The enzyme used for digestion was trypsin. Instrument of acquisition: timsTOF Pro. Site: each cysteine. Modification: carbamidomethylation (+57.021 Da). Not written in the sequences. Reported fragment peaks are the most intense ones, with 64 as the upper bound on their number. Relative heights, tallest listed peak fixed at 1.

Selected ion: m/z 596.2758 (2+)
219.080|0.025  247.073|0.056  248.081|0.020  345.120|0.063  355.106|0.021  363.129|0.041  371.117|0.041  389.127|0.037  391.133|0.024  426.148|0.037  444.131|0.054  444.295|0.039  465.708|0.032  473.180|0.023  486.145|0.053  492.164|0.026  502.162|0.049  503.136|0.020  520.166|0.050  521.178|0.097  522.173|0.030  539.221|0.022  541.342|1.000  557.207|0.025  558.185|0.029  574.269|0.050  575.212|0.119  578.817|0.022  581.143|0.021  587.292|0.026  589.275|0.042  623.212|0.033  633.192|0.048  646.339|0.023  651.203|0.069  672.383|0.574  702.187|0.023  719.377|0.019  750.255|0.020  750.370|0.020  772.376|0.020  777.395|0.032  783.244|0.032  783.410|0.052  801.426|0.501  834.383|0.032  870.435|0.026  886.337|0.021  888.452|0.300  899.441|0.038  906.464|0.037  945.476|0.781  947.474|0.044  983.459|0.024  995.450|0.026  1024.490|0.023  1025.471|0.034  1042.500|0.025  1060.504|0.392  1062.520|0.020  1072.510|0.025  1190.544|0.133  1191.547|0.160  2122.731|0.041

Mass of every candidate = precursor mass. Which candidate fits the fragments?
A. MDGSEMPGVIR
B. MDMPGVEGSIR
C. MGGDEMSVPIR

Answer: A, MDGSEMPGVIR.

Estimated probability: 99%
Annotated peaks:
541.342: y5
945.476: y9
672.383: y6
801.426: y7
1060.504: y10
888.452: y8
1191.547: precursor
651.203: b6
247.073: b2
783.410: y7-H2O
520.166: b5
502.162: b5-H2O
633.192: b6-H2O
363.129: a4
444.295: y4
389.127: internal DGSE
623.212: a6
870.435: y8-H2O
1042.500: y10-H2O
219.080: a2
391.133: b4
886.337: b9-H2O